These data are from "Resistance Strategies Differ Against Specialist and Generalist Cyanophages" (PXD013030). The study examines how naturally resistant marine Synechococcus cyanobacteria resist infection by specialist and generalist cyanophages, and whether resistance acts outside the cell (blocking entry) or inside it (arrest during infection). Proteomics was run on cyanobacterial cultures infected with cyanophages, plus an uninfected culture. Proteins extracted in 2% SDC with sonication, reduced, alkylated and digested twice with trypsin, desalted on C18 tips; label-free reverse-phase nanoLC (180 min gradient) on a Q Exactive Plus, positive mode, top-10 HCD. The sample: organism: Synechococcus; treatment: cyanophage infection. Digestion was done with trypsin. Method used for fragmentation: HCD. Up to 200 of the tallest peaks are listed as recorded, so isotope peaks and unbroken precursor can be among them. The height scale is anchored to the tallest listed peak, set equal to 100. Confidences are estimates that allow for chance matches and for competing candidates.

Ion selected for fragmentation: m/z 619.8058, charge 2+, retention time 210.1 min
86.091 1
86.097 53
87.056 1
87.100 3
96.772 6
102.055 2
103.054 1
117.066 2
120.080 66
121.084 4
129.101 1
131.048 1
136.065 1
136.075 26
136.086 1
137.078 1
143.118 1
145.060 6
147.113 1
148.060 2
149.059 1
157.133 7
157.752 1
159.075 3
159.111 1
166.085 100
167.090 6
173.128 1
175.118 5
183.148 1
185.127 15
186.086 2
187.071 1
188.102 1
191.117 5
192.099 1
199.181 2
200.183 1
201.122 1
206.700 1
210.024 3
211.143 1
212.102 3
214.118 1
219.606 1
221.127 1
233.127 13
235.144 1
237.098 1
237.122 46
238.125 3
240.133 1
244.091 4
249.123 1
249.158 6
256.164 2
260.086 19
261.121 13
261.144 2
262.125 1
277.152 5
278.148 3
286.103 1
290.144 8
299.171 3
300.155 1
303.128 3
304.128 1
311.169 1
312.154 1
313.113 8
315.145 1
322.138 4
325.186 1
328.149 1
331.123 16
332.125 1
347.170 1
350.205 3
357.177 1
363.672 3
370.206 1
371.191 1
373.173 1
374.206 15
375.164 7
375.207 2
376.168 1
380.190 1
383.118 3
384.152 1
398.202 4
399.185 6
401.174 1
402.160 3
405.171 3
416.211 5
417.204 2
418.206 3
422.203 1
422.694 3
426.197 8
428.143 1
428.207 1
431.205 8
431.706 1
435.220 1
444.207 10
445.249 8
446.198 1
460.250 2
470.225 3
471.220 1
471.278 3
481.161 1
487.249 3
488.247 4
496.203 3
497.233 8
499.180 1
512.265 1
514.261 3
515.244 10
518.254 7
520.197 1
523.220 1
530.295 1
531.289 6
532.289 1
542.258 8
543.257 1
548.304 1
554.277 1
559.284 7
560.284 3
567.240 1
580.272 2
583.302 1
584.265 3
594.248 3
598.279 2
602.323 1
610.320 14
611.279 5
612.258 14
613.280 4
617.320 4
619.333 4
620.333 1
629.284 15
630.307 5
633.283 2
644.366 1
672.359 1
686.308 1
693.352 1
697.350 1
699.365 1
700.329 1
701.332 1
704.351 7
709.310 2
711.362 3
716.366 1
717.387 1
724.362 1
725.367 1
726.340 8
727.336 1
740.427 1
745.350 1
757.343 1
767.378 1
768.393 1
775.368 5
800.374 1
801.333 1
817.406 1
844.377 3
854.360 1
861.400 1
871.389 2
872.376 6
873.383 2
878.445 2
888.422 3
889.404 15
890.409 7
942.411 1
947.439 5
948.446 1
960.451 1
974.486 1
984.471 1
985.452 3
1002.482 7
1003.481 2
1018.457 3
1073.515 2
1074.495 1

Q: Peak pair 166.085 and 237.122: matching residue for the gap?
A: The observed gap, 71.037, agrees with the residue mass of alanine (A), 71.037.

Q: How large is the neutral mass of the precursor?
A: Evaluating 2 × (m/z − 1.00728) gives 1237.597 Da.

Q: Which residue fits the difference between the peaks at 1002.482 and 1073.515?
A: Gap of 71.033 observed, consistent with residue mass 71.037 for alanine (A).

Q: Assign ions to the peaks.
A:
y(1)	166.085
y(2)	237.122
y(3)	350.205
y(5)	610.320
y(6)	724.362
b(2)	145.060
b(3)	260.086
b(4)	331.123
b(5)	444.207
b(6)	515.244
b(7)	629.284
b(8)	726.340
b(9)	889.404
b(10)	1002.482
b(11)	1073.515
b(4)-H2O	313.113
b(5)-H2O	426.197
b(6)-H2O	497.233
b(7)-H2O	611.279
b(7)-NH3	612.258
b(8)-NH3	709.310
b(9)-H2O	871.389
b(9)-NH3	872.376
b(10)-H2O	984.471
b(10)-NH3	985.452
a(2)	117.066
a(4)	303.128
a(5)	416.211
a(6)	487.249
a(9)	861.400
a(10)	974.486
internal AL-CO	157.133
internal DA-CO	159.075
internal AL	185.127
internal AN	186.086
internal DA	187.071
internal NP	212.102
internal PY-CO	233.127
internal GDA	244.091
internal YL-CO	249.158
internal ALA	256.164
internal PY	261.121
internal YL	277.152
internal LAN	299.171
internal DAL	300.155
internal GDAL	357.177
internal ALAN	370.206
internal DALA	371.191
internal PYL	374.206
internal NPY	375.164
internal ANPY	446.198
internal NPYL	488.247
immonium L/I	86.097
immonium N	87.056
immonium F	120.080
immonium Y	136.075
immonium L/I isotope	87.100
immonium F isotope	121.084
immonium Y isotope	137.078
y(1) isotope	167.090
y(2) isotope	238.125
internal PY isotope	262.125
a(4) isotope	304.128
b(4) isotope	332.125
internal PYL isotope	375.207
internal NPY isotope	376.168
y(6) isotope	725.367
b(9)-NH3 isotope	873.383
b(9) isotope	890.409
b(10) isotope	1003.481

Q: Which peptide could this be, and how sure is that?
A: SGDALANPYLAF (very strong, 99%)